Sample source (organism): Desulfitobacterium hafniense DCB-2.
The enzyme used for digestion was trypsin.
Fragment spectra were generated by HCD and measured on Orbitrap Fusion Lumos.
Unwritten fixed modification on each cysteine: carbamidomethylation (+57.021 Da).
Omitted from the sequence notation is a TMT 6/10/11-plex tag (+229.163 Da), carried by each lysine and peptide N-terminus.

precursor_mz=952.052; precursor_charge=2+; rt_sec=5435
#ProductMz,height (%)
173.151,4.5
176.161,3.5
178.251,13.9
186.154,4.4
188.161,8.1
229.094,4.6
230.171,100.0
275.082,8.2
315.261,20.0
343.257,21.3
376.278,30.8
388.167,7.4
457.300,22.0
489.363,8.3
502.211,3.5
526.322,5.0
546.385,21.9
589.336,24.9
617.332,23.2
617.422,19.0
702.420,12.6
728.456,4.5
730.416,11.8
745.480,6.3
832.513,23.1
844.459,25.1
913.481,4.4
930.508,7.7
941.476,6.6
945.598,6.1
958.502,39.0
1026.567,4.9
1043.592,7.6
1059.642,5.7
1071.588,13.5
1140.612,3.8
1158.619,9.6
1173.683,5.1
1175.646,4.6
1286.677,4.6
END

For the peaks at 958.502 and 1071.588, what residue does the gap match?
The separation is 113.086, consistent with leucine or isoleucine (L/I) at residue mass 113.084.

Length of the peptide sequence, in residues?
It contains 13 residues.

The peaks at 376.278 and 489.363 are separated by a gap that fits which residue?
The distance between the peaks is 113.085, which fits the residue mass of leucine or isoleucine (L/I), 113.084.

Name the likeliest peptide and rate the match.
INCLNNISQAGLK
Certainty: secure, 99%
Alternatives: n/a

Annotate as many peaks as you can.
int. NN	229.094
intact tag	230.171
int. NC	275.082
a1	315.261
b1	343.257
y1	376.278
int. NCL	388.167
b2	457.300
y2	489.363
int. NCLN	502.211
y3	546.385
a3	589.336
b3	617.332
y4	617.422
a4	702.420
y5-NH3	728.456
b4	730.416
y5	745.480
y6	832.513
b5	844.459
a6	930.508
b6-NH3	941.476
y7	945.598
b6	958.502
a7	1043.592
y8	1059.642
b7	1071.588
b8-H2O	1140.612
b8	1158.619
y9	1173.683
b9	1286.677

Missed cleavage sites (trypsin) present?
Zero.

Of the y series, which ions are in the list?
y1, y2, y3, y4, y5, y6, y7, y8 and y9.

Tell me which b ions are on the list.
b1, b2, b3, b4, b5, b6, b7, b8 and b9.

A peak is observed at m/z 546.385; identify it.
m/z 546.385 is y3: the last 3 residues (GLK), charge 1+.